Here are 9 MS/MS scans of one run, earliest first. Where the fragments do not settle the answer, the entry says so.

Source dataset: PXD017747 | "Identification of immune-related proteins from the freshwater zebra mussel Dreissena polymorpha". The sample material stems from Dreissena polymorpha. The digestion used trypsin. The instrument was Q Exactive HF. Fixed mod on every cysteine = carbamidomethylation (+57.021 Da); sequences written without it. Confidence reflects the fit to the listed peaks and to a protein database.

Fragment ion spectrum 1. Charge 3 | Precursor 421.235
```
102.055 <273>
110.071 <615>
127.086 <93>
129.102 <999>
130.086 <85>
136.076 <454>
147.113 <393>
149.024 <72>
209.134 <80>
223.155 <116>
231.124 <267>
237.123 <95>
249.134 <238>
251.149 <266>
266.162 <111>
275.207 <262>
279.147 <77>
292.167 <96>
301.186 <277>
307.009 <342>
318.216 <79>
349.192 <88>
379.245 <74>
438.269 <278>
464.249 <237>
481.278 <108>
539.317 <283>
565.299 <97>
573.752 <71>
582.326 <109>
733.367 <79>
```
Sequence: KHLTEATYK(+43.01)K, probability 85%
Fragment annotation: 102.055 [imm E], 110.071 [imm H], 129.102 [y1-H2O+], 130.086 [y1-NH3+], 136.076 [imm Y], 147.113 [y1+], 223.155 [internal-HL-CO], 249.134 [b2-NH3+], 251.149 [internal-HL], 266.162 [b2+], 301.186 [y2-NH3+], 318.216 [y2+], 379.245 [b3+], 464.249 [y3-NH3+], 481.278 [y3+], 565.299 [y4-NH3+], 582.326 [y4+]

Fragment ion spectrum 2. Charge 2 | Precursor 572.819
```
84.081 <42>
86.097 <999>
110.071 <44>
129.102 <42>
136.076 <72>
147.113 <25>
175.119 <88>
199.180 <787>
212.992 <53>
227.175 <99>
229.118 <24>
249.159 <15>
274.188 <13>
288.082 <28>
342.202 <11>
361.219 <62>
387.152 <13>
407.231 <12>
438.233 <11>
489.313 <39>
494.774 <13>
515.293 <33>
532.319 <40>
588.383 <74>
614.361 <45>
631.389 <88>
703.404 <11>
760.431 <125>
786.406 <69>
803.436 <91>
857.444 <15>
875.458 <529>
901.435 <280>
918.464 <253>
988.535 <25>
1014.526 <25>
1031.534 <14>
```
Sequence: unknown

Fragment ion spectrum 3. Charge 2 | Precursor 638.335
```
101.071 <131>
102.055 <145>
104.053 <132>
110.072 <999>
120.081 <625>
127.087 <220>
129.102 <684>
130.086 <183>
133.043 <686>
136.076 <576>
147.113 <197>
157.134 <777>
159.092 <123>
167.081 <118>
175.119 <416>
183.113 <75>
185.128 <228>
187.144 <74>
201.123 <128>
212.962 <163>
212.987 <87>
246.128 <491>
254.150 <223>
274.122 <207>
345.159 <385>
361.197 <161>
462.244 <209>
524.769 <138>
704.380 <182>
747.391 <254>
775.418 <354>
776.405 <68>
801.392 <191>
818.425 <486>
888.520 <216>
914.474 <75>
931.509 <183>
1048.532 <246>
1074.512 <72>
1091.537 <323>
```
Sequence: AICLANK(+43.01)TWR, probability 85%
Fragment annotation: 133.043 [imm C(cam)], 157.134 [a2+], 159.092 [imm W], 175.119 [y1+], 185.128 [b2+], 345.159 [b3+], 361.197 [y2+], 462.244 [y3+], 747.391 [y5+], 801.392 [y6-NH3+], 818.425 [y6+], 914.474 [y7-NH3+], 931.509 [y7+], 1074.512 [y8-NH3+], 1091.537 [y8+]

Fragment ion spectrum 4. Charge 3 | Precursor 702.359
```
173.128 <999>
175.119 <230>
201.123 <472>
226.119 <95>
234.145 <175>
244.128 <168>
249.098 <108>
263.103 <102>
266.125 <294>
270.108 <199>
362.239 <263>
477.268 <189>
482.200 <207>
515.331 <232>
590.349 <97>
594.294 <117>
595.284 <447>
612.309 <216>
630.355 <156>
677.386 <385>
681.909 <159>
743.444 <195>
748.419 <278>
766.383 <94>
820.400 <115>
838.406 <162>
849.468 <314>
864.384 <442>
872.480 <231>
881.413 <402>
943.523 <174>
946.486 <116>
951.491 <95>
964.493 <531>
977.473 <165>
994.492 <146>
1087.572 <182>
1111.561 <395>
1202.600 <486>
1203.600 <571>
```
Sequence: HQSELK(+43.01)DIFDTASIDKSK, probability 90%
Fragment annotation: 173.128 [internal-SI-CO], 201.123 [internal-SI], 234.145 [y2+], 244.128 [internal-DK], 249.098 [b2-NH3+], 263.103 [internal-FD], 266.125 [b2+], 362.239 [y3+], 477.268 [y4+], 482.200 [b4+], 590.349 [y5+], 595.284 [b5+], 677.386 [y6+], 748.419 [y7+], 766.383 [b6+], 849.468 [y8+], 864.384 [b7-NH3+], 881.413 [b7+], 946.486 [y9-H2O+], 964.493 [y9+], 977.473 [b8-NH3+], 994.492 [b8+], 1111.561 [y10+]

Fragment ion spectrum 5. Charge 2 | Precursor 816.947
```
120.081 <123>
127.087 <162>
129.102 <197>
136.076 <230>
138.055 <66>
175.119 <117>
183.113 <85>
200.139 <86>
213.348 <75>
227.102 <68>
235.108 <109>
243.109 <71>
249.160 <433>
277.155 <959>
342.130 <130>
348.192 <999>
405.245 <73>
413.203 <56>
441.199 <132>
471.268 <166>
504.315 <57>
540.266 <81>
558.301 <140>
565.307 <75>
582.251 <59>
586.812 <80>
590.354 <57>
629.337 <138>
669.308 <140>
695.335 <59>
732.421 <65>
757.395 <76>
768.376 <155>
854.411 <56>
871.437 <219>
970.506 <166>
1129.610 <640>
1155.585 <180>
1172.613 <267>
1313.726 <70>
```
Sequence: IYALPEDVVEVK(+43.01)SK, probability 40%
Fragment annotation: 129.102 [y1-H2O+], 136.076 [imm Y], 227.102 [internal-PE], 235.108 [internal-YA], 249.160 [a2+], 277.155 [b2+], 342.130 [internal-PED], 348.192 [b3+], 405.245 [y3+], 441.199 [internal-PEDV], 504.315 [y4+], 540.266 [internal-PEDVV], 586.812 [y10++], 669.308 [internal-PEDVVE], 732.421 [y6+], 1155.585 [y10-NH3+], 1172.613 [y10+]

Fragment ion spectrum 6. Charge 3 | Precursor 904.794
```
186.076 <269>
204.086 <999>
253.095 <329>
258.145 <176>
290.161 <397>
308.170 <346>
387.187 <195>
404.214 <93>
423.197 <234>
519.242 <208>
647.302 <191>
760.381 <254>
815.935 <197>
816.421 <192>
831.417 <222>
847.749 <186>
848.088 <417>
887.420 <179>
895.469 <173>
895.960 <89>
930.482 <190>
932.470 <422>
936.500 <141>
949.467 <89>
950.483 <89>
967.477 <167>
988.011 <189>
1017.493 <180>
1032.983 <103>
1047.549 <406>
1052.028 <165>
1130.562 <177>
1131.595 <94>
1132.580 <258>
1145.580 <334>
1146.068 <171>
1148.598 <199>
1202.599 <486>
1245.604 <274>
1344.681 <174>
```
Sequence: GLHDSVEDIDRQLTSLTALQDQEK as its M+1 isotope, probability 90%
Fragment annotation: 253.095 [internal-HD], 258.145 [y2-H2O+], 290.161 [b3-H2O+], 308.170 [b3+], 387.187 [y3-NH3+], 404.214 [y3+], 423.197 [b4+], 519.242 [y4+], 647.302 [y5+], 760.381 [y6+], 815.935 [y14++], 831.417 [y7+], 847.749 [y22+++], 848.088 [y22+++ iso1], 932.470 [y8+], 967.477 [b18-H2O++], 1052.028 [y18++], 1132.580 [y10+], 1145.580 [b21-H2O++], 1146.068 [b21-NH3++], 1202.599 [y21++]

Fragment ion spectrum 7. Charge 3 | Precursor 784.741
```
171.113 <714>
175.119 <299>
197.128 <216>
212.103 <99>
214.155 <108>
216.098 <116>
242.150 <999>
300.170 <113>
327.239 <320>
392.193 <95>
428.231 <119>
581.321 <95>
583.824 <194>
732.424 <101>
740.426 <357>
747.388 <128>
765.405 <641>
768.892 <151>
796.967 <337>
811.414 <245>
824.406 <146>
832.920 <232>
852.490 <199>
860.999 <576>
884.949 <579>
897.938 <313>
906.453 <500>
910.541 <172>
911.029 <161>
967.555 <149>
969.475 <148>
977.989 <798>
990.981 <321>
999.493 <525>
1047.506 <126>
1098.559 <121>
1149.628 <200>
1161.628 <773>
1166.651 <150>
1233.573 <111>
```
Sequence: LGAIWFQTNK(+43.01)NRDWGIFSR, probability 30%
Fragment annotation: 171.113 [b2+], 175.119 [y1+], 214.155 [a3+], 216.098 [internal-TN], 242.150 [b3+], 300.170 [internal-IW], 392.193 [y3-NH3+], 428.231 [internal-GAIW], 765.405 [y6+], 768.892 [y12++], 824.406 [y13-NH3++], 832.920 [y13++], 897.938 [y14-NH3++], 906.453 [y14++], 990.981 [y15-NH3++], 999.493 [y15++]

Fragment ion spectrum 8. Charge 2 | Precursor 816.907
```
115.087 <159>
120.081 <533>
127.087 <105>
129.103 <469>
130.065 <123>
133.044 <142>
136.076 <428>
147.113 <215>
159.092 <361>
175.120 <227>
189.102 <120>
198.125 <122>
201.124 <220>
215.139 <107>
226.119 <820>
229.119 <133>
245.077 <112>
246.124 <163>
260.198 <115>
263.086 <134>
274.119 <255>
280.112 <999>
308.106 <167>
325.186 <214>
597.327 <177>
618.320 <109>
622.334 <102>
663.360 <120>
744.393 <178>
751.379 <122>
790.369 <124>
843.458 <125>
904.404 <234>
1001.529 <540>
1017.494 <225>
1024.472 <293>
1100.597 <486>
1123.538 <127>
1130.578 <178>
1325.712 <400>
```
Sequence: CFPQVGTVFSSYLK, probability 99%
Fragment annotation: 120.081 [imm F], 129.103 [y1-H2O+], 133.044 [a1+], 136.076 [imm Y], 147.113 [y1+], 198.125 [internal-PQ-CO], 201.124 [internal-TV], 226.119 [internal-PQ], 260.198 [y2+], 280.112 [a2+], 308.106 [b2+], 325.186 [internal-PQV], 597.327 [y5+], 663.360 [y12++], 744.393 [y6+], 843.458 [y7+], 1001.529 [y9+], 1100.597 [y10+], 1123.538 [b10+], 1325.712 [y12+]

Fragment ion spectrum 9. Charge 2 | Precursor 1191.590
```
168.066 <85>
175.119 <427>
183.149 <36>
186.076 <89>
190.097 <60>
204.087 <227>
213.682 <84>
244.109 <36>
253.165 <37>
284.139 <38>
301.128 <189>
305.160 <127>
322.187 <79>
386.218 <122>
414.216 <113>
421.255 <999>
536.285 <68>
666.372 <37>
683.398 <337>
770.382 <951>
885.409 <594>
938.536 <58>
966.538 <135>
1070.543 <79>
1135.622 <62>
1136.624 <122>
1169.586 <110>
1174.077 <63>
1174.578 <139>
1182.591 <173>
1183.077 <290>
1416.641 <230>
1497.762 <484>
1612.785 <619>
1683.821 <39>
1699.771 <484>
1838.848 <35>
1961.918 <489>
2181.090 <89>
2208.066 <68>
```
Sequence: GWGIIRPWPFTADDAYDVFR, probability 75%
Fragment annotation: 175.119 [y1+], 244.109 [b2+], 284.139 [internal-PW], 301.128 [b3+], 305.160 [y2-NH3+], 322.187 [y2+], 386.218 [a4+], 414.216 [b4+], 421.255 [y3+], 536.285 [y4+], 666.372 [b6-NH3+], 683.398 [b6+], 770.382 [y6+], 885.409 [y7+], 938.536 [a8+], 966.538 [b8+], 1182.591 [prec-H2O++], 1183.077 [prec-NH3++], 1416.641 [y12+], 1497.762 [b13+], 1612.785 [b14+], 1683.821 [b15+], 1699.771 [y14+], 1838.848 [y15-NH3+], 1961.918 [b17+], 2208.066 [b19+]